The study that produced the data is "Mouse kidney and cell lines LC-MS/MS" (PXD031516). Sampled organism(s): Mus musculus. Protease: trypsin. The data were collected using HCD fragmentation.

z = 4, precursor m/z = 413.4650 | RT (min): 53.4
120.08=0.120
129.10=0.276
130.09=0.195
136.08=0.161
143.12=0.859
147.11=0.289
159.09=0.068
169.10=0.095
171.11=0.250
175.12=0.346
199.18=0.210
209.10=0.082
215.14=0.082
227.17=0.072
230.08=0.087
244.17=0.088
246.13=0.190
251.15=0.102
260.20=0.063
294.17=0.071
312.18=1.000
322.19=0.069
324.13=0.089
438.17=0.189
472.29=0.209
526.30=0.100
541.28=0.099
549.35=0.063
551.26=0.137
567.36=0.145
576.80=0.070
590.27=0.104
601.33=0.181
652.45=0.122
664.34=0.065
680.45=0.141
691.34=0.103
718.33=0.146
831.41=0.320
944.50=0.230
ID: VAVNDAHLLQYN[Deamidated]HR - 98%
Elemental formula: C72H111N23O22; Bonds covered: 10 of 13; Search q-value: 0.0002; Order taken from the database: V1-A2, N4-D5, Y11-N12
What each peak is: 312.18: y2, 143.12: a2, 175.12: y1, 831.41: y6, 171.11: b2, 944.50: y7, 199.18: int(LL-28), 438.17: int(NDAH), 136.08: immonium Y, 718.33: y5, 590.27: y4, 691.34: y11^2, 251.15: int(HL), 541.28: y8^2, 324.13: int(DAH), 230.08: int(ND), 209.10: int(AH), 227.17: int(LL), 294.17: y2-18, 576.80: y9^2, 322.19: int(AHL)